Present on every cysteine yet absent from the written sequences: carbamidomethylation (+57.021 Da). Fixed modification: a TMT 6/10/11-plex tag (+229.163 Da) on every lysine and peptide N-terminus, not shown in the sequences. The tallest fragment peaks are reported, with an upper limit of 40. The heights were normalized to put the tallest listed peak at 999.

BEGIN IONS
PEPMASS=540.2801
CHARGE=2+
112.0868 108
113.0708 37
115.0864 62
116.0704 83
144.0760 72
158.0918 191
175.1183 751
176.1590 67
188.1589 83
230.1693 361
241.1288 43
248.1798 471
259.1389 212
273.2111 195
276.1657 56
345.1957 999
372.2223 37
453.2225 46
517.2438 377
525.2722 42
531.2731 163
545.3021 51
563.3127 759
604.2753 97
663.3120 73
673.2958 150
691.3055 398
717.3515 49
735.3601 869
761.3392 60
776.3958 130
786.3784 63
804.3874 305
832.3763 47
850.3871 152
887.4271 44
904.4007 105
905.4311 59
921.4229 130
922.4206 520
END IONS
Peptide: N(deam)GDSSLTR (confidence 99%)
Molecular formula: C40[13C]4H75N12[15N]O18
Calculated mass: 1078.5458 Da
Mass error: -0.1 ppm
Intensity explained: 74%
Species: Nematostella vectensis
Stretches of unproven order: G2-D3
Ion assignments: immonium R-NH3 at 112.0868, y1-NH3 at 158.0918, y1 at 175.1183, cleaved tag at 230.1693, y2-NH3 at 259.1389, y2 at 276.1657, b1 at 345.1957, y3-NH3 at 372.2223, b3 at 517.2438, p-H2O++ at 531.2731, y5-H2O at 545.3021, y5 at 563.3127, b4 at 604.2753, a5 at 663.3120, b5-H2O at 673.2958, b5 at 691.3055, y7-H2O at 717.3515, y7 at 735.3601, a6 at 776.3958, b6-H2O at 786.3784, b6 at 804.3874, b7-H2O at 887.4271, b7 at 905.4311

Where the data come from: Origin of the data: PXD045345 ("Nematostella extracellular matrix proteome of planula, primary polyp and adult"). The sample originates from Nematostella vectensis. Recorded for this sample: material: decellularized mesoglea (extracellular matrix). The enzyme used for digestion was trypsin. The mass spectrometer used for acquisition was Q Exactive.